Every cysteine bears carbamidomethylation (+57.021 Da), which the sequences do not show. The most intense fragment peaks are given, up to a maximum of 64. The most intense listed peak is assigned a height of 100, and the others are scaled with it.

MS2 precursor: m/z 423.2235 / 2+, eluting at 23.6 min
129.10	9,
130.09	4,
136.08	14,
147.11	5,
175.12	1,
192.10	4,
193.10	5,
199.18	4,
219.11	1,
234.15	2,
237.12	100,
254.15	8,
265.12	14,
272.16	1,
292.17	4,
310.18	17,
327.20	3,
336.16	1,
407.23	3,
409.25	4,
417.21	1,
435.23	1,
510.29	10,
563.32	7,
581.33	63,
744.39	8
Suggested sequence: TYATVYK
ID confidence: secure, 99%
Close rivals: nothing close
Modified residues: none; Error: -0.7 ppm; Intensity explained: 92%; Neutral mass: 844.432 Da
Peak identities:
m/z 129.10: y1-H2O
m/z 130.09: y1-NH3
m/z 136.08: Y immonium
m/z 147.11: y1
m/z 237.12: a2
m/z 254.15: ATV-H2O internal
m/z 265.12: b2
m/z 272.16: ATV internal
m/z 292.17: y2-H2O
m/z 310.18: y2
m/z 336.16: b3
m/z 409.25: y3
m/z 435.23: YATV internal
m/z 510.29: y4
m/z 563.32: y5-H2O
m/z 581.33: y5
m/z 744.39: y6

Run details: Material from Homo sapiens was analysed. Note that fragmentation was by HCD.